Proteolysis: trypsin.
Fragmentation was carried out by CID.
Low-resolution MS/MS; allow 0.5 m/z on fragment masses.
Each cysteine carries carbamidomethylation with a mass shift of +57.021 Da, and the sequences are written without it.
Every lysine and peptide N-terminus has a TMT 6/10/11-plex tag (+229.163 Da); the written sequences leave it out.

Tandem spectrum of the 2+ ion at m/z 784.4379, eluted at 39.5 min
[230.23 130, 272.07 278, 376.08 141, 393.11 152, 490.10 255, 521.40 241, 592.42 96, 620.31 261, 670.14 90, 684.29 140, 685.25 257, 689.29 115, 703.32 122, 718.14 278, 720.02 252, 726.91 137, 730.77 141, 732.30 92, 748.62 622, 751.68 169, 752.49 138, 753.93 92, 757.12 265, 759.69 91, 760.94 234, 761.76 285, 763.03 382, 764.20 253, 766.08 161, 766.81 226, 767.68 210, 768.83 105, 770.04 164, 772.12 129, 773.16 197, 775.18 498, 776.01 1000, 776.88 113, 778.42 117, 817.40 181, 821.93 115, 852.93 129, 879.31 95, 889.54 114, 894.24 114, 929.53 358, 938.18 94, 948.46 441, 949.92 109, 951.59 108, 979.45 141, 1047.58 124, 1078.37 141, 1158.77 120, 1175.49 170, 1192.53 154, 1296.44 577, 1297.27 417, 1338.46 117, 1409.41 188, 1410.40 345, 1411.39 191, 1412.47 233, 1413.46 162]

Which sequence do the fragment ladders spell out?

The precursor m/z of 784.4379 at charge 2+ translates to a neutral mass of 1566.861 Da.

Starting from water plus a proton (19.018), the y series reads from the C-terminus:
y1 376.08: +357.06 = K(+229.16)
y2 490.10: +114.02 = N
y4 703.32: +213.22 = possibly G + R, or N + V
y5 817.40: +114.08 = N
y6 948.46: +131.06 = M
y7 1047.58: +99.12 = V
Remainder from the last y ion to MH+: 520.29 = possibly C(+57.02) + M, or Q + Y, after taking off the terminal +229.16

b ladder (N-terminus first), start = proton (1.007):
b1 393.11: +392.10 = Y with the terminal +229.16
b2 521.40: +128.29 = Q
b3 620.31: +98.91 = V
b 979.45: +359.14 = an unassigned stretch
b 1078.37: +98.92 = V
b 1192.53: +114.16 = N
Remaining mass between the last b ion and MH+ - H2O: 357.33 = K(+229.16)

From b 979.45, y 703.32 and the neutral mass: 113.89 = N

The peptide that matches is YQVMNNVNK, with a calculated mass of 1566.859 Da.

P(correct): 0.99
Interpreted peaks: 376.08 y1 | 393.11 b1 | 490.10 y2 | 521.40 b2 | 592.42 a3 | 620.31 b3 | 703.32 y4 | 775.18 p-H2O²⁺ | 817.40 y5 | 948.46 y6 | 979.45 b6 | 1047.58 y7 | 1078.37 b7 | 1175.49 y8 or b8-NH3 | 1192.53 b8